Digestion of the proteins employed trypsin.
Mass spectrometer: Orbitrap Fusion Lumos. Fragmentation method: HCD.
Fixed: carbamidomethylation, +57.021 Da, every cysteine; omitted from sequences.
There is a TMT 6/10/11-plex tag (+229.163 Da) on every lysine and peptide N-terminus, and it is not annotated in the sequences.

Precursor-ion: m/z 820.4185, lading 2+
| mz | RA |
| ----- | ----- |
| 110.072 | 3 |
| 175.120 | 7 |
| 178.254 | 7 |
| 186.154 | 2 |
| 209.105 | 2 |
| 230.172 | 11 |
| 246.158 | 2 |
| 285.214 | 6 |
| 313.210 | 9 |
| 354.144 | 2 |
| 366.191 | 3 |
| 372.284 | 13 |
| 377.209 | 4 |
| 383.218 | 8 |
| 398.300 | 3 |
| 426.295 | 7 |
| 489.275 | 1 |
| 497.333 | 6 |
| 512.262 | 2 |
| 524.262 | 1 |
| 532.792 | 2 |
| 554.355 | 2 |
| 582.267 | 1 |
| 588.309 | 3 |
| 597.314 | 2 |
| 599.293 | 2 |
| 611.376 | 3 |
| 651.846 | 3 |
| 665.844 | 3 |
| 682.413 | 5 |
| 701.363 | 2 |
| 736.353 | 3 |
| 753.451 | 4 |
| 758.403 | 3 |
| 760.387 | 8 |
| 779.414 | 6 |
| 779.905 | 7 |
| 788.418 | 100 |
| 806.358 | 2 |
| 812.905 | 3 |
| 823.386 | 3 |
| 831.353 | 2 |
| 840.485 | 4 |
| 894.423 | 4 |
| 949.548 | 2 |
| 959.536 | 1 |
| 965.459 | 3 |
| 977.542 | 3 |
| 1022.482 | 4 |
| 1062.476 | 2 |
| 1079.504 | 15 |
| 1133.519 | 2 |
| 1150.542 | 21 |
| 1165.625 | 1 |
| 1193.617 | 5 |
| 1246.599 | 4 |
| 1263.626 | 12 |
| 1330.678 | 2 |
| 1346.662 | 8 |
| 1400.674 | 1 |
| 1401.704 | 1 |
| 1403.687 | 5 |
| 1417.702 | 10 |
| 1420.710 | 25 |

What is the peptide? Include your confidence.
M(ox)IAGGAASHSEHAR (0.99)

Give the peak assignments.
ion	m/z
imm H	110.072
y1	175.120
tag ion	230.172
y2	246.158
internal HSE	354.144
y3-NH3	366.191
b1	377.209
y3	383.218
b2-CH4SO	426.295
b3-CH4SO	497.333
y4	512.262
b4-CH4SO	554.355
y5-NH3	582.267
y5	599.293
b5-CH4SO	611.376
b6-CH4SO	682.413
y6	736.353
b7-CH4SO	753.451
prec-CH4SO^2+	788.418
y7-NH3	806.358
y7	823.386
b8-CH4SO	840.485
y8	894.423
y9	965.459
b9-CH4SO	977.542
y10	1022.482
y11-NH3	1062.476
y11	1079.504
y12-NH3	1133.519
y12	1150.542
b11-CH4SO	1193.617
y13-NH3	1246.599
y13	1263.626
b12-CH4SO	1330.678

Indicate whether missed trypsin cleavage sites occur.
There are none.

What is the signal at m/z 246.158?
m/z 246.158 represents y2, namely the last 2 residues (AR), charge 1+.

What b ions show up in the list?
b1.